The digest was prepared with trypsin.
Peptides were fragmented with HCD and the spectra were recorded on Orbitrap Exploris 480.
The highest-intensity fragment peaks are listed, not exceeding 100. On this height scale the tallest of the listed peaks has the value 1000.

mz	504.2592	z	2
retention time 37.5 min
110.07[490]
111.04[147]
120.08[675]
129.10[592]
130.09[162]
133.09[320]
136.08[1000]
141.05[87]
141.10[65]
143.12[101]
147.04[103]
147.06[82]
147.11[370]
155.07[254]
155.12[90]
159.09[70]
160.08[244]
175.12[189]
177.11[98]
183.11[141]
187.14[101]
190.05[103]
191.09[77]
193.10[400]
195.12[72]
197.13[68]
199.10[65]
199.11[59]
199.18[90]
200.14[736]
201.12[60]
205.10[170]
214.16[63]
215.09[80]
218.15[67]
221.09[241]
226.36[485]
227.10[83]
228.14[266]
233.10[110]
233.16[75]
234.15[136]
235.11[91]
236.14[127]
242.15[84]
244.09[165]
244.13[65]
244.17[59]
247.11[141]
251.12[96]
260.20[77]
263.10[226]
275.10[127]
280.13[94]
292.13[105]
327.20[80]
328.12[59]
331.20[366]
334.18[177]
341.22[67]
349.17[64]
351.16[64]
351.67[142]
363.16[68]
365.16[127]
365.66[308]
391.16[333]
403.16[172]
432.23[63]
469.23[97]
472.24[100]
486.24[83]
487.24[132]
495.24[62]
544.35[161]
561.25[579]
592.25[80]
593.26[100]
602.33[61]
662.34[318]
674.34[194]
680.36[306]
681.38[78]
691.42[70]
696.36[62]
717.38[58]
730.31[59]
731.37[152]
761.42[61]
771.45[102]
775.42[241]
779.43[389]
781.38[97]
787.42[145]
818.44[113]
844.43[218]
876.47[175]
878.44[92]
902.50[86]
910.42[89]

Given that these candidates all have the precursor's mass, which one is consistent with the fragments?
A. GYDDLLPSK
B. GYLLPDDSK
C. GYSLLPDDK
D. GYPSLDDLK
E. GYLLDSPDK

B, namely GYLLPDDSK. Series b and y, matched ions: 5 for A, 8 for B, 3 for C, 4 for D and 6 for E.

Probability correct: 90%
What each peak is: 136.08 is Imm-Y; 129.10 is y1-H2O; 561.25 is y5; 193.10 is a2; 147.11 is y1; 221.09 is b2; 674.34 is y6; 334.18 is b3; 130.09 is y1-NH3; 787.42 is y7; 234.15 is y2; 349.17 is y3; 328.12 is internal-PDD
Further peaks fit a co-eluting peptide: NLVTFTPSK [z=2] - 228.14 is b2; 327.20 is b3; 331.20 is y3; 680.36 is y6; 779.43 is y7